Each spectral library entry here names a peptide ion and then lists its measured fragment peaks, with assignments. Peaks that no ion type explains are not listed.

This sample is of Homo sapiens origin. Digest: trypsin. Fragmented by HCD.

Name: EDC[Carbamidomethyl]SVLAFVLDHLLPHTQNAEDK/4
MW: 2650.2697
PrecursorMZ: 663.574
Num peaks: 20
227.0669 35 b2-H2O
262.1397 25 y2
300.1929 14 internal-SVL
332.1970 17 internal-LAF
366.1783 20 internal-LDH
387.0970 40 b3-H2O
474.1297 14 b4-H2O
479.2592 17 internal-LDHL
520.2437 19 y9(2+)
687.6979 21 y18(3+)
701.8580 19 y12(2+)
759.3687 18 y13(2+)
805.3701 26 y7
815.9146 29 y14(2+)
865.4521 23 y15(2+)
865.9467 29 y15(2+) isotope
938.9857 33 y16(2+)
1031.0428 13 y18(2+)
1039.4818 100 y9
1152.5730 24 y10
Probability: 99%

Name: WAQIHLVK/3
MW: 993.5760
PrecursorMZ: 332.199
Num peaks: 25
72.0816 33 immonium V
84.0452 7 immonium Q-NH3
84.0816 53 immonium K-NH3
86.0973 100 immonium L/I
101.0718 6 immonium Q
110.0720 39 immonium H
129.1028 42 y1-H2O
130.0868 37 y1-NH3
147.1133 50 y1
159.0922 59 immonium W
246.1819 11 y2
248.6668 6 y4(2+)
310.1541 7 b5-NH3(2+)
326.5244 7 parent-NH3(3+)
350.2214 4 internal-HLV
359.2665 14 y3
360.7265 14 y6-NH3(2+)
364.2345 16 internal-IHL
379.2107 8 internal-QIH
404.7555 8 y7(2+)
450.2441 6 internal-AQIH
463.3042 5 internal-IHLV
492.2943 4 internal-QIHL
496.3260 12 y4
609.4103 12 y5
Probability: 99%

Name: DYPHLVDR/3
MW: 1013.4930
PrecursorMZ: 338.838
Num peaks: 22
72.0816 34 immonium V
86.0972 73 immonium L/I
88.0400 13 a1
110.0719 54 immonium H
112.0874 7 immonium R-NH3
136.0761 51 immonium Y
158.0928 5 y1-NH3
175.1194 51 y1
207.1247 12 internal-PH-CO
223.1561 11 internal-HL-CO
235.1197 56 internal-PH
251.1035 100 a2
251.1485 20 internal-HL
273.1198 6 y2-NH3
290.1456 9 y2
320.1830 74 y5(2+)
359.7055 3 y6-H2O(2+)
368.7096 35 y6(2+)
389.2151 28 y3
465.2430 3 internal-HLVD
502.2998 64 y4
639.3588 16 y5
Probability: 99%

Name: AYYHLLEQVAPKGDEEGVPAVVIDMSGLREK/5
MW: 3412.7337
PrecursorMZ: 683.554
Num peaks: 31
243.1353 13 internal-LE
268.1659 32 internal-VAP
367.2373 22 internal-VPAV
410.7231 10 y7(2+)
472.2623 59 y13(3+)
509.7553 10 b8(2+)
524.7791 10 y9(2+)
535.2339 10 b4
574.3163 15 y10(2+)
595.3439 11 internal-PAVVID
602.3634 15 y5
620.3210 12 a5
623.8465 23 y11(2+)
648.3152 22 b5
659.3665 23 y12(2+)
689.3943 26 y6
707.8913 100 y13(2+)
742.7270 10 y21(3+)
761.4070 23 b6
766.3926 10 y22(3+)
820.4374 31 y7
890.4498 23 b7
935.4671 43 y8
950.9599 19 b17(2+)
960.5131 12 y27(3+)
1018.5052 39 b8
1048.5540 44 y9
1117.5709 31 b9
1147.6171 22 y10
1188.6111 51 b10
1246.6768 9 y11
Probability: 99%